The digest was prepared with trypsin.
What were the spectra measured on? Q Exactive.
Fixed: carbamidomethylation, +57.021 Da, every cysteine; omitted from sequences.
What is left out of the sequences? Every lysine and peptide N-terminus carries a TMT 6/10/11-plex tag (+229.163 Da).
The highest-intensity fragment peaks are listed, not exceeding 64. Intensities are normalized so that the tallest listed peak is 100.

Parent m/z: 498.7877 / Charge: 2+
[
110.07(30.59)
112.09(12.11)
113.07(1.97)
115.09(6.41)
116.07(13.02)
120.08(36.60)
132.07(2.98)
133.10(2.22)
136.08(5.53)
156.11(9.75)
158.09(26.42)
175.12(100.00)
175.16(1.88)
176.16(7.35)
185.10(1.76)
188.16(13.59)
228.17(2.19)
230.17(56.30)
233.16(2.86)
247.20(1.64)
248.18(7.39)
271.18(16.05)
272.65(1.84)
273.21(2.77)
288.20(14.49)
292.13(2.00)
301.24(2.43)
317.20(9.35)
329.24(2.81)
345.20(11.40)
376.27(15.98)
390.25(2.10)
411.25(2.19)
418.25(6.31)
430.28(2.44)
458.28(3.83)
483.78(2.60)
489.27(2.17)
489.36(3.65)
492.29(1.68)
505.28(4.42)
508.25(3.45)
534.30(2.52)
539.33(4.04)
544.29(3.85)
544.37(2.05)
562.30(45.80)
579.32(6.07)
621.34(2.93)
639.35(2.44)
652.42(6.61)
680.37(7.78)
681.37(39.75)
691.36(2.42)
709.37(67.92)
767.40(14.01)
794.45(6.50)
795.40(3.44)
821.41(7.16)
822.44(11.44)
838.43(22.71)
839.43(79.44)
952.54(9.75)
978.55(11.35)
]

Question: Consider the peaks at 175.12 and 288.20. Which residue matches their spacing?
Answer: A residue mass of 113.08, that of leucine or isoleucine (L/I), matches the observed gap of 113.08.

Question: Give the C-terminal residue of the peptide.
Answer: The residue is arginine (R).

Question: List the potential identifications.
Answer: {"STSGFLR": "99%"}

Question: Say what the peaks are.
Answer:
* 175.12 = y1
* 288.20 = y2
* 492.29 = y4
* 579.32 = y5
* 680.37 = y6
* 317.20 = b1
* 418.25 = b2
* 505.28 = b3
* 562.30 = b4
* 709.37 = b5
* 158.09 = y1-NH3
* 271.18 = y2-NH3
* 544.29 = b4-H2O
* 691.36 = b5-H2O
* 390.25 = a2
* 681.37 = a5
* 292.13 = int(SGF)
* 112.09 = imm. R-NH3
* 120.08 = imm. F
* 230.17 = intact tag

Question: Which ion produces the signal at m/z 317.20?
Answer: The ion b1 gives the peak at m/z 317.20; it corresponds to the first residue (S), charge 1+.

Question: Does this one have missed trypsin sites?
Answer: No.

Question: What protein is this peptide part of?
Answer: ABC-type glutathione-S-conjugate transporter (NEMVEDRAFT_v1g190171, A7SII0), residues 781 to 787; number of other genes with the same peptide: 1.

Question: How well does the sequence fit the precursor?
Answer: We calculate m/z 498.7874, so the error is +0.6 ppm.